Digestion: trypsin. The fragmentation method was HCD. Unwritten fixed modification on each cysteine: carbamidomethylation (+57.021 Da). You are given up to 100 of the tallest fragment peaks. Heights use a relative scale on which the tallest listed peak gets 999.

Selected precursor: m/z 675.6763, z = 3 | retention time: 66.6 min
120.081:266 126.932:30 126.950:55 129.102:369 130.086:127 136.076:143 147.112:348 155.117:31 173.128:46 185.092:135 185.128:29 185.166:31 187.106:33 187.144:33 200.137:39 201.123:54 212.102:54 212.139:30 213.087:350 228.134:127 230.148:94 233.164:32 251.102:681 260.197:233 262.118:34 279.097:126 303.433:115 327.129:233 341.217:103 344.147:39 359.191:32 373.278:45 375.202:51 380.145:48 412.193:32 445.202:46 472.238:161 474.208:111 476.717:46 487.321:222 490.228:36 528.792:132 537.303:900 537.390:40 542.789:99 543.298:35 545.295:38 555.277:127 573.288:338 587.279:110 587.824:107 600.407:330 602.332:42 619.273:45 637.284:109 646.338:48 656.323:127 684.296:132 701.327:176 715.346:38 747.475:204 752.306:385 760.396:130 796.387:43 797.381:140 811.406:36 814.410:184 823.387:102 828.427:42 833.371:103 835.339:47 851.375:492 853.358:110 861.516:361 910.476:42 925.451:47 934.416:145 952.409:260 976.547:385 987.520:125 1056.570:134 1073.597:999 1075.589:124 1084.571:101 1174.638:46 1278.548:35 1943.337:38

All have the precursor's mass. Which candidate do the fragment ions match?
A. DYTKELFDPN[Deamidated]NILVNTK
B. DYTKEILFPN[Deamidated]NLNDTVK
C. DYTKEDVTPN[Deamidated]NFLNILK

Answer: C (DYTKEDVTPN[Deamidated]NFLNILK).

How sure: 0.90
Other contenders: DYTKEDVTPNN[Deamidated]FLNILK - 0.05
Peak assignments (best match): 147.112 = y1; 260.197 = y2; 373.278 = y3; 187.144 = y3++; 487.321 = y4; 600.407 = y5; 747.475 = y6; 861.516 = y7; 976.547 = y8; 1073.597 = y9; 537.303 = y9++; 1174.638 = y10; 587.824 = y10++; 279.097 = b2; 380.145 = b3; 637.284 = b5; 752.306 = b6; 851.375 = b7; 476.717 = b8++; 1278.548 = b11; 129.102 = y1-H2O; 130.086 = y1-NH3; 1056.570 = y9-NH3; 528.792 = y9-NH3++; 490.228 = b4-H2O; 619.273 = b5-H2O; 833.371 = b7-H2O; 934.416 = b8-H2O; 251.102 = a2; 823.387 = a7; 173.128 = int(VT-CO); 185.092 = int(PN[Deamidated]-CO); 200.137 = int(LN-CO); 201.123 = int(VT); 212.139 = int(TK-H2O); 213.087 = int(PN[Deamidated]); 228.134 = int(LN); 230.148 = int(TK); 262.118 = int(NF); 327.129 = int(PN[Deamidated]N); 341.217 = int(LNI); 344.147 = int(EDV); 359.191 = int(TKE); 375.202 = int(NFL); 472.238 = int(KEDV); 587.279 = int(PN[Deamidated]NFL); 701.327 = int(PN[Deamidated]NFLN); 120.081 = immonium F; 136.076 = immonium Y